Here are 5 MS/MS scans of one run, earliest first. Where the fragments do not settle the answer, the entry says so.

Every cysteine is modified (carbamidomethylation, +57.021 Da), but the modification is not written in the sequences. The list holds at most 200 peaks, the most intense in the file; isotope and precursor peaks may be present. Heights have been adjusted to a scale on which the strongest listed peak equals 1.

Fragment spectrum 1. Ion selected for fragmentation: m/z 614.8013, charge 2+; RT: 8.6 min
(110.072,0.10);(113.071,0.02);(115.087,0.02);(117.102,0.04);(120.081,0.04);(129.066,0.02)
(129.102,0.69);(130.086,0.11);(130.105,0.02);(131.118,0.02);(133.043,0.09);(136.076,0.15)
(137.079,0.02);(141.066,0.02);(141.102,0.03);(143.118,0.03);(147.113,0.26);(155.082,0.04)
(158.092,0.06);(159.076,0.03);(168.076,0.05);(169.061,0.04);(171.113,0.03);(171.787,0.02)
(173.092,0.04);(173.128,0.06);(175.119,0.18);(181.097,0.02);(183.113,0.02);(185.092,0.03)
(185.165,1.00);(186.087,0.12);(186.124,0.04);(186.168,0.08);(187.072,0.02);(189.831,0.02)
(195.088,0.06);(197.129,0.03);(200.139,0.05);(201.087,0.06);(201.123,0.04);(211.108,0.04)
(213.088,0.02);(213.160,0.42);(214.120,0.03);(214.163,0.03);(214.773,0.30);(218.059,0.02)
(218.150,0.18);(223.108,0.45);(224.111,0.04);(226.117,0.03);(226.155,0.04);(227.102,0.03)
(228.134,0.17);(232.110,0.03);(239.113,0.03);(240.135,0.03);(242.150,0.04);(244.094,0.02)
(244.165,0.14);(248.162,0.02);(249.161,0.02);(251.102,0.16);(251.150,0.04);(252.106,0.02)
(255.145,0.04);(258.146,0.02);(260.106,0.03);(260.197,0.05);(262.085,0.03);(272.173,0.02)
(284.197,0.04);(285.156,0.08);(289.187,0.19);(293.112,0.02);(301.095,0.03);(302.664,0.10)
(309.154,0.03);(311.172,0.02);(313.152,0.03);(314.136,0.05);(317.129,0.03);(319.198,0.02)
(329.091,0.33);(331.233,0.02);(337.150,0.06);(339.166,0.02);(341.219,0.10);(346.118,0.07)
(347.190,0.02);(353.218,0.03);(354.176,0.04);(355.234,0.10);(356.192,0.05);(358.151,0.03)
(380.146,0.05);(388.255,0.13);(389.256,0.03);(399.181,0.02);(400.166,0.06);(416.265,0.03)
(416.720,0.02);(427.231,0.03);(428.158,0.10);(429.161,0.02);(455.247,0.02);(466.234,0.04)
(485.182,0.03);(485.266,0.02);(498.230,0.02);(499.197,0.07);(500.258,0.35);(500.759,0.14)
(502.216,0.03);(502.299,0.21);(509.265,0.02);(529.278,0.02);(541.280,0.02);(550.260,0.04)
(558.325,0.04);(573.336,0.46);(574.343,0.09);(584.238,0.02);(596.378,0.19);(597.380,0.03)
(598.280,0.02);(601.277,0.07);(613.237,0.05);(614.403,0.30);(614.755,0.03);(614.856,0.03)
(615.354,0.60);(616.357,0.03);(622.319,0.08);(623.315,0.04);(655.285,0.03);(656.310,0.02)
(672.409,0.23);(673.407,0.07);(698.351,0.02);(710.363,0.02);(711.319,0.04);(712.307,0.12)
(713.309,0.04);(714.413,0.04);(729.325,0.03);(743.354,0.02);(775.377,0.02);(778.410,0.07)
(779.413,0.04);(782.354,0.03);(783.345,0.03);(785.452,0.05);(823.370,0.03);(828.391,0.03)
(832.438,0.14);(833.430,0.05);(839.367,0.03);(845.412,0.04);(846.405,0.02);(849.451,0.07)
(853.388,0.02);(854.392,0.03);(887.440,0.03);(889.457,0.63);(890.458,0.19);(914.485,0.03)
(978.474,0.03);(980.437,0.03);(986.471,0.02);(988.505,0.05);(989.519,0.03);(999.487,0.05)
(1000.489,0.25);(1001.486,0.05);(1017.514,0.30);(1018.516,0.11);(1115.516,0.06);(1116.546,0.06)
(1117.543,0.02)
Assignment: SYEAGVGVM(ox)ATK - tentative, 55%
Explained peaks:
m/z 129.102: y1-H2O
m/z 223.108: a2
m/z 147.113: y1
m/z 251.102: b2
m/z 136.076: immonium Y
m/z 832.438: y9-NH3
m/z 130.086: y1-NH3
m/z 302.664: y6-H2O²⁺
m/z 622.319: y6
m/z 778.410: y8
m/z 849.451: y9
m/z 380.146: b3
m/z 785.452: y9-CH4SO
m/z 558.325: y6-CH4SO
m/z 714.413: y8-CH4SO
m/z 779.413: y8 isotope
m/z 466.234: y4
m/z 224.111: a2 isotope
m/z 978.474: y10
m/z 130.105: y1-H2O isotope
m/z 416.720: y9-NH3²⁺
m/z 252.106: b2 isotope
m/z 319.198: y3
m/z 248.162: y2
m/z 137.079: immonium Y isotope

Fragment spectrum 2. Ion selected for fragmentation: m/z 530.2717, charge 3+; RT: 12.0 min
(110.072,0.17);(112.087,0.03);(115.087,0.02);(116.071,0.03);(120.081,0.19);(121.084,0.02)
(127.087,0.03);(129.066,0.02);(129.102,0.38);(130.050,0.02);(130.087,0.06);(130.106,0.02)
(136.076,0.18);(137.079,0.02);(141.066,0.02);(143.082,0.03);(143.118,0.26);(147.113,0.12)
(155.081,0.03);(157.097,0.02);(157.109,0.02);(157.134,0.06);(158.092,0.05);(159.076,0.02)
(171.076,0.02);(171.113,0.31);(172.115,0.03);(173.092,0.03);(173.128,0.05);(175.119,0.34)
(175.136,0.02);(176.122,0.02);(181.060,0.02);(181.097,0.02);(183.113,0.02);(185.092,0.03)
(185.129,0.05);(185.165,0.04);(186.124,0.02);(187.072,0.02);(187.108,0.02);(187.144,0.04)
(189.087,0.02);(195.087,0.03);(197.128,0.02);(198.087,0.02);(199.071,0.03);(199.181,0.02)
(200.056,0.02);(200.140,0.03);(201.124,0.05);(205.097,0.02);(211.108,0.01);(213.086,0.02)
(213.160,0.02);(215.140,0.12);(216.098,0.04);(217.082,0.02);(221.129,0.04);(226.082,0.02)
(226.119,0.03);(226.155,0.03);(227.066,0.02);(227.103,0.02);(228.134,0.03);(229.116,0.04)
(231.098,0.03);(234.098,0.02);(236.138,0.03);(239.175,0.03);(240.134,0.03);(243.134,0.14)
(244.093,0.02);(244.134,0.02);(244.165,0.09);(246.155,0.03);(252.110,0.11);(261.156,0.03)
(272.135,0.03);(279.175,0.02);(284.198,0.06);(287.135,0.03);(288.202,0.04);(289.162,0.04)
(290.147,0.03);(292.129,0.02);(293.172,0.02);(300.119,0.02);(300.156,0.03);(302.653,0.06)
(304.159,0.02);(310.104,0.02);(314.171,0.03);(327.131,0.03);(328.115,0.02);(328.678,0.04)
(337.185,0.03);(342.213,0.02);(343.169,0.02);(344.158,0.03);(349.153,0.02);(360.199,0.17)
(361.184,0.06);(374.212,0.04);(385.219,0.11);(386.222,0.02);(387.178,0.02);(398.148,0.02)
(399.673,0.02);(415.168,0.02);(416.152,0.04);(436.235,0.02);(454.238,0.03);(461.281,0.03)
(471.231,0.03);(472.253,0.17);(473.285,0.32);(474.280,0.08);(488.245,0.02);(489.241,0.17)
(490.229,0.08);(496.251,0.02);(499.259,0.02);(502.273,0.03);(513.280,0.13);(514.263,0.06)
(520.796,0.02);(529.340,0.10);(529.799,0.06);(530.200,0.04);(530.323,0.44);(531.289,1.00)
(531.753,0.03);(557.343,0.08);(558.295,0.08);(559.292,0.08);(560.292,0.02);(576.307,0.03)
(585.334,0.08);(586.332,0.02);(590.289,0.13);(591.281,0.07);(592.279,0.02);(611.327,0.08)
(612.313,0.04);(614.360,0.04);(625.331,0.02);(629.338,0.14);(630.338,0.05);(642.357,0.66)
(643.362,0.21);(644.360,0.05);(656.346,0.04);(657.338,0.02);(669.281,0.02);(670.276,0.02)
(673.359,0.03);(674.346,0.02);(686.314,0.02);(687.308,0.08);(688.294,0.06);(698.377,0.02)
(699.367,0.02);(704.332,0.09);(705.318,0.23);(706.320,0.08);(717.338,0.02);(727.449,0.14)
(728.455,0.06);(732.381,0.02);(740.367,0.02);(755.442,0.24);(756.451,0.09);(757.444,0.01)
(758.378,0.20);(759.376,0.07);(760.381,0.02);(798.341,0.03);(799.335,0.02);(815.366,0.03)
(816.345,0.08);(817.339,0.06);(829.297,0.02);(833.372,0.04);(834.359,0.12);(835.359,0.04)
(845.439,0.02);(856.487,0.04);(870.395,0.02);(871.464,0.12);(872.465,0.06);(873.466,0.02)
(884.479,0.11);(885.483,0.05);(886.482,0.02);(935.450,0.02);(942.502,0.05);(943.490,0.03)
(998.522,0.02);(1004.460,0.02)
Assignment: RLDSIGLEN(deam)TEANR - good, 95%
Modifications: deamidation on N9
Formula: C64H109N21O26
Calculated mass: 1587.7853 Da
Explained peaks:
m/z 642.357: b6
m/z 175.119: y1
m/z 755.442: b7
m/z 705.318: y6
m/z 643.362: b6 isotope
m/z 489.241: y4
m/z 472.253: b4
m/z 360.199: y3
m/z 727.449: a7
m/z 590.289: y5
m/z 834.359: y7
m/z 385.219: b3
m/z 884.479: b8
m/z 756.451: b7 isotope
m/z 816.345: y7-H2O
m/z 706.320: y6 isotope
m/z 557.343: a5
m/z 585.334: b5
m/z 687.308: y6-H2O
m/z 688.294: y6-NH3
m/z 728.455: a7 isotope
m/z 284.198: internal IGL
m/z 885.483: b8 isotope
m/z 158.092: y1-NH3
m/z 644.360: b6 2nd isotope
m/z 614.360: a6
m/z 289.162: y2
m/z 835.359: y7 isotope
m/z 856.487: a8
m/z 344.158: y6-H2O²⁺
m/z 272.135: y2-NH3
m/z 112.087: immonium R-NH3
m/z 300.156: internal GLE
m/z 127.087: b2-NH3²⁺
m/z 471.231: y4-H2O
m/z 454.238: b4-H2O
m/z 287.135: y5-NH3²⁺
m/z 343.169: y3-NH3
m/z 625.331: b6-NH3
m/z 157.109: y1-H2O
m/z 176.122: y1 isotope
m/z 293.172: b5²⁺
m/z 386.222: b3 isotope
m/z 886.482: b8 2nd isotope
m/z 1004.460: y9

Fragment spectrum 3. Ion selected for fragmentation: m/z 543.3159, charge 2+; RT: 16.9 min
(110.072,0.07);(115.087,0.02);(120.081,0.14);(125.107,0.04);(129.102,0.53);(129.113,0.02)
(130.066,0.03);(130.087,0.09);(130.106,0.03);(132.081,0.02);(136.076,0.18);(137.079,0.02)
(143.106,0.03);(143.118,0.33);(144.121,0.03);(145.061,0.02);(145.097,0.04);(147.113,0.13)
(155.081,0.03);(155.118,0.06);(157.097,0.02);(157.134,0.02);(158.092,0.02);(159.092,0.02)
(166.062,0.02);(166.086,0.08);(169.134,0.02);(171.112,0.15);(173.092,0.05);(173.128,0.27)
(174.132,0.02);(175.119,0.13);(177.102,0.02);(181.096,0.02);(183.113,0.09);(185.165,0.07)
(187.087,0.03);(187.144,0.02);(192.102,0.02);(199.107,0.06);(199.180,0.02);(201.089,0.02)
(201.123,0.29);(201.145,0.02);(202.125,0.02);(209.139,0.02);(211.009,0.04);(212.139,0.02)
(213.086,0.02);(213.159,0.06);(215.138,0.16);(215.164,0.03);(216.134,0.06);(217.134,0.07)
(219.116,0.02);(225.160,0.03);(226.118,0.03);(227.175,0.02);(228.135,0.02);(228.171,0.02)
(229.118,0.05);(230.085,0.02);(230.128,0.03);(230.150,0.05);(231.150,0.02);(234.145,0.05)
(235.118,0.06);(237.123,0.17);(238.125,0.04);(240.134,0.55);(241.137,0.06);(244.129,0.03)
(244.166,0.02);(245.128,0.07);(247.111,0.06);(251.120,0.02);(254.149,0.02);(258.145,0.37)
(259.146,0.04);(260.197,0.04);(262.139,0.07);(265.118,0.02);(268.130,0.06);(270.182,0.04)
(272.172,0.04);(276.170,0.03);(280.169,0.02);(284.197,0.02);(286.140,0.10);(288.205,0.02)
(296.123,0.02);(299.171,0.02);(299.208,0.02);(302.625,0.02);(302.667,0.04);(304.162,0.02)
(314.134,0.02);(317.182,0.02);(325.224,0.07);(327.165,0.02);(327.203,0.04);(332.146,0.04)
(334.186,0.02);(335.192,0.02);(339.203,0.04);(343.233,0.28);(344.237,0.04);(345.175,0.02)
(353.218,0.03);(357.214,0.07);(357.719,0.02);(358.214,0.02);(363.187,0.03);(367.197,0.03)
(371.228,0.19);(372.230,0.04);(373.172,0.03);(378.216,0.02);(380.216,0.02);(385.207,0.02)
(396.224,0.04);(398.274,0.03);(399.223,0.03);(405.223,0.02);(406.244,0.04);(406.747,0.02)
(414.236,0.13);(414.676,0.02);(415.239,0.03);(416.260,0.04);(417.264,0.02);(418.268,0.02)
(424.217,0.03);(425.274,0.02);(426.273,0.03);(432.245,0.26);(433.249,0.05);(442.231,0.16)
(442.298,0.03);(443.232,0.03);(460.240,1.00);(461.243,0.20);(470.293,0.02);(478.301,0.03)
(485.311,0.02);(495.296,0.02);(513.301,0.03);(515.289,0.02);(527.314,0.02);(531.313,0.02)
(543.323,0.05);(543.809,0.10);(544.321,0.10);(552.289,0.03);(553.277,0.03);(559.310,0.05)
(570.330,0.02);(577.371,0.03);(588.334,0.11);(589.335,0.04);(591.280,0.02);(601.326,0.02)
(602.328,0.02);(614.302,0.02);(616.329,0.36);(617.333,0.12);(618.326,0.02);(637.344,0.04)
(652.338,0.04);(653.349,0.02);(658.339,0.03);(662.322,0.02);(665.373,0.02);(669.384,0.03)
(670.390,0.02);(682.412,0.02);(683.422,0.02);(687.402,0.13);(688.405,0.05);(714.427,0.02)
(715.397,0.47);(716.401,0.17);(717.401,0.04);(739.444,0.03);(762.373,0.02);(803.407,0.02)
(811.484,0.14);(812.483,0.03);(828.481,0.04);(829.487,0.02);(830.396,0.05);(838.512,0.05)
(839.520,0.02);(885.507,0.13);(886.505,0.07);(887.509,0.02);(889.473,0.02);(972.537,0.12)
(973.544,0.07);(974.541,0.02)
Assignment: LSGIVGVPTS(fo)K - tentative, 50%; LSGIVGVPT(fo)SK - tentative, 40%
Explained peaks, assuming the first:
m/z 460.240: y4
m/z 240.134: b3-H2O
m/z 129.102: y1-H2O
m/z 715.397: y7
m/z 258.145: b3
m/z 616.329: y6
m/z 143.118: internal GI-CO
m/z 201.123: b2
m/z 343.233: a4
m/z 173.128: a2
m/z 461.243: y4 isotope
m/z 371.228: b4
m/z 716.401: y7 isotope
m/z 442.231: y4-H2O
m/z 171.112: internal GI
m/z 885.507: y9
m/z 147.113: y1
m/z 972.537: y10
m/z 617.333: y6 isotope
m/z 130.087: y1-NH3
m/z 183.113: b2-H2O
m/z 886.505: y9 isotope
m/z 357.214: internal SGIV
m/z 185.165: internal IV-CO
m/z 262.139: y2
m/z 973.544: y10 isotope
m/z 199.107: internal PT
m/z 213.159: internal IV
m/z 241.137: b3-H2O isotope
m/z 230.150: a3
m/z 559.310: y5
m/z 344.237: a4 isotope
m/z 717.401: y7 2nd isotope
m/z 259.146: b3 isotope
m/z 270.182: internal GIV
m/z 372.230: b4 isotope
m/z 828.481: y8
m/z 327.203: internal GIVG
m/z 443.232: y4-H2O isotope
m/z 244.129: y2-H2O
m/z 363.187: y3
m/z 144.121: internal GI-CO isotope
m/z 353.218: b4-H2O
m/z 829.487: y8 isotope
m/z 174.132: a2 isotope
m/z 345.175: y3-H2O
m/z 181.096: internal PT-H2O
m/z 470.293: b5
m/z 202.125: b2 isotope
m/z 145.061: internal SG
m/z 157.097: internal VG
m/z 358.214: internal SGIV isotope
m/z 974.541: y10 2nd isotope
m/z 254.149: internal GVP
m/z 296.123: internal PTS(fo)-H2O
m/z 527.314: b6
m/z 887.509: y9 2nd isotope
m/z 314.134: internal PTS(fo)

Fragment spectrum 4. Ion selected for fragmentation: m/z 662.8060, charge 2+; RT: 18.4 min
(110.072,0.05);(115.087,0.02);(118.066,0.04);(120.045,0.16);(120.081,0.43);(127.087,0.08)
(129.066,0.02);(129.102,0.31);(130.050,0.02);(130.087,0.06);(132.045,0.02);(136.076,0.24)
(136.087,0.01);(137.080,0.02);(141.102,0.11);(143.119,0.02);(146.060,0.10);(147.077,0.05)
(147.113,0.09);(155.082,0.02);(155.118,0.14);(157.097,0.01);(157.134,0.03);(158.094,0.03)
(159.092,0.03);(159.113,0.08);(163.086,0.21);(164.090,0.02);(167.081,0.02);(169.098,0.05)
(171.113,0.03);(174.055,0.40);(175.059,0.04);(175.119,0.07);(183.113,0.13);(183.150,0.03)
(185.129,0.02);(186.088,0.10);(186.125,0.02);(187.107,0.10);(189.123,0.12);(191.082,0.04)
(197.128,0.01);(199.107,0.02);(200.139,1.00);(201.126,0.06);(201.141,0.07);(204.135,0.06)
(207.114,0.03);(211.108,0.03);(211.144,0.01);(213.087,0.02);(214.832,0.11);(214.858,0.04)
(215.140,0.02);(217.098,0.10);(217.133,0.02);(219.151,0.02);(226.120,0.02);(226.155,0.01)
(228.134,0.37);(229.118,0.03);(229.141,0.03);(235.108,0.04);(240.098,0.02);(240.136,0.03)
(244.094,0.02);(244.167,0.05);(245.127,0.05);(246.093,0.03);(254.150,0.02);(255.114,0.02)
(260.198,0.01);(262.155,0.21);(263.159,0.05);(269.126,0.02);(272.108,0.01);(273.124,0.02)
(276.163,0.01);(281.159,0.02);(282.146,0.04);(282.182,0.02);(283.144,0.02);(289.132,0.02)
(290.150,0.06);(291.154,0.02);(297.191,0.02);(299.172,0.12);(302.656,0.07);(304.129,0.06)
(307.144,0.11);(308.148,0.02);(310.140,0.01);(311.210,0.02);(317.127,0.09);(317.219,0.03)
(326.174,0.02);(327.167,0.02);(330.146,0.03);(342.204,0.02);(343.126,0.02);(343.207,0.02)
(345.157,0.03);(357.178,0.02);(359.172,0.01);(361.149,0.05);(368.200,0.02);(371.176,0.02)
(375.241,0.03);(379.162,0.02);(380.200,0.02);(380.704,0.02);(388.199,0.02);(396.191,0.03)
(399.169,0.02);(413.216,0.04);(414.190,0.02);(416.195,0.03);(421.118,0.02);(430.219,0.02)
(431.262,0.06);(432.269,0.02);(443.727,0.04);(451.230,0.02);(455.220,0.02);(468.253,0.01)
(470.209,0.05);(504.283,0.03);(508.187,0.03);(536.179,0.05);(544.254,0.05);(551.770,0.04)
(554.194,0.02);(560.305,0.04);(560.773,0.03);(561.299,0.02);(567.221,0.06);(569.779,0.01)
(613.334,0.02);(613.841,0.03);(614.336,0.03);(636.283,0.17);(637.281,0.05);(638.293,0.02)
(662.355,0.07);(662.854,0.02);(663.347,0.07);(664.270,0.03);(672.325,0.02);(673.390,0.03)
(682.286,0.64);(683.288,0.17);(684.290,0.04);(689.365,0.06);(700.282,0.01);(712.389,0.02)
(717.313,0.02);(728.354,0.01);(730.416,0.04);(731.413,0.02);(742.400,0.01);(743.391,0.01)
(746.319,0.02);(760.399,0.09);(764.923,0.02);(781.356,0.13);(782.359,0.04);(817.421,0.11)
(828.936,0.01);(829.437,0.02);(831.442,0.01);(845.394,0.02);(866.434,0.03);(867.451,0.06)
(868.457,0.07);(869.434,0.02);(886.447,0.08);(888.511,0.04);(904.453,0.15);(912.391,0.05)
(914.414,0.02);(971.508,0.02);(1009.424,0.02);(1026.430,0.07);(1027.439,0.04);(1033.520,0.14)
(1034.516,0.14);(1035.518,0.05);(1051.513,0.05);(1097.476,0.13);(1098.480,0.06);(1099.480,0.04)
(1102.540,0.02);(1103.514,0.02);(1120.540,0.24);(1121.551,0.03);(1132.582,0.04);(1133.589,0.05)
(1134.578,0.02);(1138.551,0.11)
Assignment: NIANMVPS(fo)YCK - good, 90%
Modifications: formylation on S8
Formula: C56H89N15O18S2
Calculated mass: 1323.5951 Da
Explained peaks:
m/z 200.139: a2
m/z 682.286: y5
m/z 228.134: b2
m/z 129.102: y1-H2O
m/z 136.076: immonium Y
m/z 683.288: y5 isotope
m/z 1097.476: y9
m/z 781.356: y6
m/z 299.172: b3
m/z 307.144: y2
m/z 147.113: y1
m/z 317.127: internal ANM
m/z 1026.430: y8
m/z 201.141: a2 isotope
m/z 130.087: y1-NH3
m/z 567.221: y4-H2O
m/z 1098.480: y9 isotope
m/z 536.179: internal PS(fo)YC
m/z 912.391: y7
m/z 470.209: y3
m/z 544.254: b5
m/z 1027.439: y8 isotope
m/z 782.359: y6 isotope
m/z 684.290: y5 2nd isotope
m/z 1099.480: y9 2nd isotope
m/z 282.146: b3-NH3
m/z 413.216: b4
m/z 211.108: b2-NH3
m/z 416.195: internal ANMV
m/z 345.157: internal NMV
m/z 396.191: b4-NH3
m/z 229.141: b2 isotope
m/z 289.132: y2-H2O
m/z 281.159: b3-H2O
m/z 137.080: immonium Y isotope
m/z 308.148: y2 isotope

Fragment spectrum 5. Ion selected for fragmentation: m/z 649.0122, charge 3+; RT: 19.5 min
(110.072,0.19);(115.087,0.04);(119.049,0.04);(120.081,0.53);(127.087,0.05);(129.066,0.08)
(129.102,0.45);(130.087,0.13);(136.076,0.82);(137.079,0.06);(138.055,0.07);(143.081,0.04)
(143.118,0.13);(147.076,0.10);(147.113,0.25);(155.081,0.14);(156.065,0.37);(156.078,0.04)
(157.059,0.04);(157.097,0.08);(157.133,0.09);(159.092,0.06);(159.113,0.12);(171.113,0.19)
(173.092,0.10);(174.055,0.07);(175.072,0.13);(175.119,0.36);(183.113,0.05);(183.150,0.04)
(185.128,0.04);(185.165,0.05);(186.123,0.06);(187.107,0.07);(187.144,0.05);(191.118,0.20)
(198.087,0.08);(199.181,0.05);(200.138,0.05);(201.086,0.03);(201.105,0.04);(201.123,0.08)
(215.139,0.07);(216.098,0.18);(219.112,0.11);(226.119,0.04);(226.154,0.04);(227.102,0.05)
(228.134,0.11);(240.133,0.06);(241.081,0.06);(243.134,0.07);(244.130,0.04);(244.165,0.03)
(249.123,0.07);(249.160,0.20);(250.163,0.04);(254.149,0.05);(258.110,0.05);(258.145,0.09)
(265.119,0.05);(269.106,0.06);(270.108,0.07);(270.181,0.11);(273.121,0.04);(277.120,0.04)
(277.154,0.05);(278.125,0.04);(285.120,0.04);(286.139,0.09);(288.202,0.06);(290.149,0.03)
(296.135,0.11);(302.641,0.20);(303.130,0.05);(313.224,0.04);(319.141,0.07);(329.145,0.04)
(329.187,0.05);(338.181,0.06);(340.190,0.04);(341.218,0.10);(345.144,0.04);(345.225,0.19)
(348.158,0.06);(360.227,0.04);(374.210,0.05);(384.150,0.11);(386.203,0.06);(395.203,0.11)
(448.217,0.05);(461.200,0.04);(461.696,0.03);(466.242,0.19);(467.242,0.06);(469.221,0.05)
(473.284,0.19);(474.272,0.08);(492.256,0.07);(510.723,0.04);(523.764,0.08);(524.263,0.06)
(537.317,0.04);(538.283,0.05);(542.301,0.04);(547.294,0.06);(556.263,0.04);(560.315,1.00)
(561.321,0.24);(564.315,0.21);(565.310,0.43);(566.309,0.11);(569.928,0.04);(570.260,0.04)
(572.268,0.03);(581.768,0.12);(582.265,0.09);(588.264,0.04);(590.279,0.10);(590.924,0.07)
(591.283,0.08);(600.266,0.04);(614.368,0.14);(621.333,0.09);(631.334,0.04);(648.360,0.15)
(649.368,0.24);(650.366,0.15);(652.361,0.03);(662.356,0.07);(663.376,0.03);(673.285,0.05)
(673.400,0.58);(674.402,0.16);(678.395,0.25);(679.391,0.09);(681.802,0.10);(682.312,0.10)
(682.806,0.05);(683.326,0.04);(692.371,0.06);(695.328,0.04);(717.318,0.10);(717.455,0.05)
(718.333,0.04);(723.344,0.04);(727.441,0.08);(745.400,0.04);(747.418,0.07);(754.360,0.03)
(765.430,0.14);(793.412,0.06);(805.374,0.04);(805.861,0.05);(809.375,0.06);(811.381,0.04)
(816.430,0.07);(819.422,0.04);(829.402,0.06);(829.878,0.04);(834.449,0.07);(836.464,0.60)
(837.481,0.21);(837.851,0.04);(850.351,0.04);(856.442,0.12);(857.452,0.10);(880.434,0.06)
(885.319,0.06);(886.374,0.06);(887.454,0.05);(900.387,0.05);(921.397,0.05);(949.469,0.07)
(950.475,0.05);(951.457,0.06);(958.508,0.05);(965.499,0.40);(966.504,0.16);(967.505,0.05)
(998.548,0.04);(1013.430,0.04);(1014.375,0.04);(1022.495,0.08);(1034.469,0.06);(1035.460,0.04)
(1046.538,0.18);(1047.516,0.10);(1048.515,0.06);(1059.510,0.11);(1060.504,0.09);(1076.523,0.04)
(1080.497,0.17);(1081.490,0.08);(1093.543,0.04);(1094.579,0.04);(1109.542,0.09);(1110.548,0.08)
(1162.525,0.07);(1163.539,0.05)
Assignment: GTHVAVLSSQEYISQGLR - firm, 99%
Modifications: none
Formula: C84H137N25O28
Calculated mass: 1944.0065 Da
Specificity: one end was not made by the enzyme
Explained peaks:
m/z 560.315: y5
m/z 136.076: immonium Y
m/z 836.464: y7
m/z 673.400: y6
m/z 565.310: b6
m/z 965.499: y8
m/z 175.119: y1
m/z 678.395: b7
m/z 561.321: y5 isotope
m/z 249.160: internal YI-CO
m/z 110.072: immonium H
m/z 473.284: y4
m/z 171.113: internal VA
m/z 345.225: y3
m/z 466.242: b5
m/z 216.098: internal SQ
m/z 966.504: y8 isotope
m/z 674.402: y6 isotope
m/z 765.430: b8
m/z 143.118: internal VA-CO
m/z 175.072: internal SS
m/z 566.309: b6 isotope
m/z 270.181: internal VAV
m/z 395.203: b4
m/z 296.135: b3
m/z 147.076: internal SS-CO
m/z 201.123: internal LS
m/z 198.087: internal SQ-H2O
m/z 834.449: b9-H2O
m/z 747.418: b8-H2O
m/z 288.202: y2
m/z 338.181: internal THV
m/z 386.203: internal ISQG
m/z 137.079: immonium Y isotope
m/z 467.242: b5 isotope
m/z 967.505: y8 2nd isotope
m/z 538.283: y9-H2O²⁺
m/z 183.113: internal LS-H2O
m/z 258.110: internal QE
m/z 277.154: internal YI
m/z 374.210: b8-H2O²⁺
m/z 303.130: internal SSQ
m/z 285.120: internal SSQ-H2O
m/z 542.301: y5-H2O
m/z 157.059: internal SS-H2O
m/z 273.121: internal SQG
m/z 250.163: internal YI-CO isotope
m/z 537.317: a6

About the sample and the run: Species: Brachypodium distachyon. Sample conditions: material: leaf; health: healthy; extract: co-immunoprecipitation eluate, in-gel trypsin digest. Protease for the digest: trypsin. Mass spectrometer Q Exactive HF, fragmentation HCD.